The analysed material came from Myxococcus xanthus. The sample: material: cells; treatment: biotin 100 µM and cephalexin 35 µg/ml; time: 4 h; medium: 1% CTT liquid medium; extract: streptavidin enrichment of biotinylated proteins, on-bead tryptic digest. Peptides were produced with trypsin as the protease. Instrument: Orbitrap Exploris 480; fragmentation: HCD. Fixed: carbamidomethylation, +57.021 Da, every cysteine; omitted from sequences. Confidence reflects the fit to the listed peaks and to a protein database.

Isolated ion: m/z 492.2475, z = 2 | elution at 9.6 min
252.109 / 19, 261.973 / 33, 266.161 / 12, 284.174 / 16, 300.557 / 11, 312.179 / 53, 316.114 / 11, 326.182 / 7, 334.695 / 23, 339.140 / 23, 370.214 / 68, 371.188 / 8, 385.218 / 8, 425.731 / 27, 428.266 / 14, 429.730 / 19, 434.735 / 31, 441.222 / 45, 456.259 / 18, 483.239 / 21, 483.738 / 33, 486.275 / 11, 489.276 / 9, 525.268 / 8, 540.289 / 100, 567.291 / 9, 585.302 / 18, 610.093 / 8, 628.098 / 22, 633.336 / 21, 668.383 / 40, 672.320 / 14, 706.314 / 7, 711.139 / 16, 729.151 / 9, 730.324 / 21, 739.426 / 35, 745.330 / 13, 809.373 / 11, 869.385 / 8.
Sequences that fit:
#1 DEAKVEHR (0.99)
Modified residues: none
Precursor mass error: -2.8 ppm
Cleavages seen: 7 of 7
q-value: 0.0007
Precursor neutral mass: 982.480 Da
Stretches of unproven order: none
Ions assigned: 312.179 [y2 +HR], 441.222 [y3 +E], 540.289 [y4 +V], 668.383 [y5 +K], 334.695 [y5^2], 739.426 [y6 +A], 370.214 [y6^2], 434.735 [y7^2 +E], 316.114 [b3 +DEA], 672.320 [b6 +KVE], 809.373 [b7 +H], 326.182 [y5-NH3^2], 425.731 [y7-H2O^2], 525.268 [b5-H2O], 483.239 [parent-H2O^2], 483.738 [parent-NH3^2]